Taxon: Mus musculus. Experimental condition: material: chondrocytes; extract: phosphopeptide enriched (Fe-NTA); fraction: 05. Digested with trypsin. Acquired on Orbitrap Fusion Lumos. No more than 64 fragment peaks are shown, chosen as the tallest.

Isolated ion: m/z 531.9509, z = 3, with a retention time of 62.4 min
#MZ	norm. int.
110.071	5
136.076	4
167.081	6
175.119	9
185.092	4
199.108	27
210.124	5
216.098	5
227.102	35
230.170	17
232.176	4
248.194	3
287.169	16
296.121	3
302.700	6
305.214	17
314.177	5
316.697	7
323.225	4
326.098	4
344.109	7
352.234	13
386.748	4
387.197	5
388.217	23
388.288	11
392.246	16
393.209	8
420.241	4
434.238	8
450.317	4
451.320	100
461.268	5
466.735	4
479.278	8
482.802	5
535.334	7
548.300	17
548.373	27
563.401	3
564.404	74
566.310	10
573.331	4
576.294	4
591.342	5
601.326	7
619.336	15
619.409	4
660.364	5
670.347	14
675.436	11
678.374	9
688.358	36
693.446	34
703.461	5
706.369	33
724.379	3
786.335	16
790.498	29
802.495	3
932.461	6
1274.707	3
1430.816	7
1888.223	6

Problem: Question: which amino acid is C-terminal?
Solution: Lysine (K)

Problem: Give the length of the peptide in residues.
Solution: Residues: 9.

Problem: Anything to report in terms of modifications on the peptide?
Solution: Yes. To report: a TMTpro tag on the N-terminus, phosphorylation on S5 and a TMTpro tag on K9.

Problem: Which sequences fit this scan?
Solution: (tmtpro)-SSSAS(ph)PELK(tmtpro) (prob. 0.85); else (tmtpro)-SSS(ph)ASPELK(tmtpro) (prob. 0.10)

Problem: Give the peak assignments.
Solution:
  451.32 y1
  564.40 y2
  693.45 y3
  790.50 y4
  392.25 b1
  479.28 b2
  566.31 b3
  675.44 y3-H2O
  386.75 y4-H2O++
  461.27 b2-H2O
  548.30 b3-H2O
  619.34 b4-H2O
  706.37 b5-H3PO4
  786.34 b5-H2O
  932.46 b7-H3PO4
  199.11 internal-PE-CO
  227.10 internal-PE
  305.21 tag ion

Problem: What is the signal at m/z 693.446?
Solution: m/z 693.446, ion y3, the last 3 residues (ELK), charge 1+.

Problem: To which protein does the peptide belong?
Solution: Serine/arginine repetitive matrix protein 2 (Srrm2, Q8BTI8), residues 1376 to 1384.

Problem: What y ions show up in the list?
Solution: y1, y2, y3 and y4.